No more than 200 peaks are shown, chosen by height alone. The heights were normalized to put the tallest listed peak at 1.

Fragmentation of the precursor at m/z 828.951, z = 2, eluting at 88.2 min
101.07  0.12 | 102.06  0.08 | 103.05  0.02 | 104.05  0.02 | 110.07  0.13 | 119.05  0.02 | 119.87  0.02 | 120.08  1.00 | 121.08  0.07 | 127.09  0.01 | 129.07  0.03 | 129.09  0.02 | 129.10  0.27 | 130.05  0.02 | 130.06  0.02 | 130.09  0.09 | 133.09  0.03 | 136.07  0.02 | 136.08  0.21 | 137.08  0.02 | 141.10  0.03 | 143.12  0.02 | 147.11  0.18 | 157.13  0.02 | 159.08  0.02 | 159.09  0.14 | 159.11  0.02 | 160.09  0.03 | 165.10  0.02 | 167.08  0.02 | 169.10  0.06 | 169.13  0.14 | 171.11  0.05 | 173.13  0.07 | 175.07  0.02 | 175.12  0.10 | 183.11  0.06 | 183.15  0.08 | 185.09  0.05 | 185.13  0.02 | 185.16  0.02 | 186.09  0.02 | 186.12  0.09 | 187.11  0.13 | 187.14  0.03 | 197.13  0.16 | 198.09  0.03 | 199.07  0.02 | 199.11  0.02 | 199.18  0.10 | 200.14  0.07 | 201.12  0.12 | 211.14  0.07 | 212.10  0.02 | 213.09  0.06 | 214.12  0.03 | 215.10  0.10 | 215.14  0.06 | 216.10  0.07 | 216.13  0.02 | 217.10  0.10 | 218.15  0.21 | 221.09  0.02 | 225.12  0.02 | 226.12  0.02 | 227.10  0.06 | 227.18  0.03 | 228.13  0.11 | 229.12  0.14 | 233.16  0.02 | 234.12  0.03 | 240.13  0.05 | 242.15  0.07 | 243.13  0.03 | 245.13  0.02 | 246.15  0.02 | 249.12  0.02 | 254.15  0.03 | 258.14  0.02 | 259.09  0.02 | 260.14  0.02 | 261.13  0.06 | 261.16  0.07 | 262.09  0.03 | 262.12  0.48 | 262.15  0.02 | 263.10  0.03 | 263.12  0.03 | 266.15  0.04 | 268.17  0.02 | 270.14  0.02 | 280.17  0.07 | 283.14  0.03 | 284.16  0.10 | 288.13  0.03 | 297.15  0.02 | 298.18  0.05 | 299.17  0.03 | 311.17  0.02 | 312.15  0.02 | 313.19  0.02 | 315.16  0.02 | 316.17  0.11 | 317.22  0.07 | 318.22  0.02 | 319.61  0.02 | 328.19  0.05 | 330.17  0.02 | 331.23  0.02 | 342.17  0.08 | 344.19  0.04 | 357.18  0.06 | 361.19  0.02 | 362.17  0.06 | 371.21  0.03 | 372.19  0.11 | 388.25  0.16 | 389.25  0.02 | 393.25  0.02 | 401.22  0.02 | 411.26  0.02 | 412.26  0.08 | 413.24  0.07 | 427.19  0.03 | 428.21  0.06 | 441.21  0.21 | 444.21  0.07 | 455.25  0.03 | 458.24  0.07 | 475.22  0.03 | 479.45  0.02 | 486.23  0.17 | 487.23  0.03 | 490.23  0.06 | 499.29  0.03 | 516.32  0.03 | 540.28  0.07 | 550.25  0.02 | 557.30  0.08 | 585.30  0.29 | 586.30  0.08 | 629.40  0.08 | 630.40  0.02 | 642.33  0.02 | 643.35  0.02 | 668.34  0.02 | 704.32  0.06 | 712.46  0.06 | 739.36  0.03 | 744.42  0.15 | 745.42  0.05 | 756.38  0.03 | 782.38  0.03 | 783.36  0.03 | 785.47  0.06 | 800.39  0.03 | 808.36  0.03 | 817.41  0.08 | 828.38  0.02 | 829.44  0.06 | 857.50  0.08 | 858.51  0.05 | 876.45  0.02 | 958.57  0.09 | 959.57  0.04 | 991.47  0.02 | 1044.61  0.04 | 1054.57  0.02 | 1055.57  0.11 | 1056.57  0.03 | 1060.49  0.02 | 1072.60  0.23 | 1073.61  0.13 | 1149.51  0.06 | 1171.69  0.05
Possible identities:
1. [-17.0265]-QIFNVNTLDLQAVAK (0.99)
PTMs: cyclisation to pyroglutamate on the N-terminus
Theoretical neutral mass: 1655.8883 Da
Bond coverage: 12 of 14
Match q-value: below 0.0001
Source protein: Probable ATP-dependent RNA helicase pitchoune (pit, Q9VD51)
Position in protein: 605-619
Taxon: Drosophila melanogaster
Precursor neutral mass: 1655.887 Da
Stretches of unproven order: Q1-I2, N6-T7
Fragment matches:
* 147.11 = y1+
* 218.15 = y2+
* 317.22 = y3+
* 388.25 = y4+
* 516.32 = y5+
* 629.40 = y6+
* 744.42 = y7+
* 857.50 = y8+
* 1072.60 = y10+
* 643.35 = y12++
* 225.12 = b2+
* 372.19 = b3+
* 486.23 = b4+
* 585.30 = b5+
* 800.39 = b7+
* 129.10 = y1-H2O+
* 130.09 = y1-NH3+
* 200.14 = y2-H2O+
* 201.12 = y2-NH3+
* 499.29 = y5-NH3+
* 1055.57 = y10-NH3+
* 782.38 = b7-H2O+
* 783.36 = b7-NH3+
* 197.13 = a2+
* 344.19 = a3+
* 458.24 = a4+
* 242.15 = internal AVA
* 297.15 = internal VNT-H2O
* 299.17 = internal QAV
* 313.19 = internal LQA
* 315.16 = internal VNT
* 330.17 = internal TLD
* 357.18 = internal DLQ
* 361.19 = internal FNV
* 412.26 = internal LQAV
* 428.21 = internal DLQA
* 444.21 = internal NTLD
* 101.07 = Imm-Q
* 120.08 = Imm-F
* 121.08 = Imm-F 13C
* 318.22 = y3+ 13C
* 389.25 = y4+ 13C
* 586.30 = b5+ 13C
* 630.40 = y6+ 13C
* 858.51 = y8+ 13C
* 1056.57 = y10-NH3+ 13C
* 1073.61 = y10+ 13C

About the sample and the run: The sample analysed here came from Drosophila melanogaster. Cleavage enzyme: trypsin. Note that the data were acquired on Q Exactive with HCD fragmentation.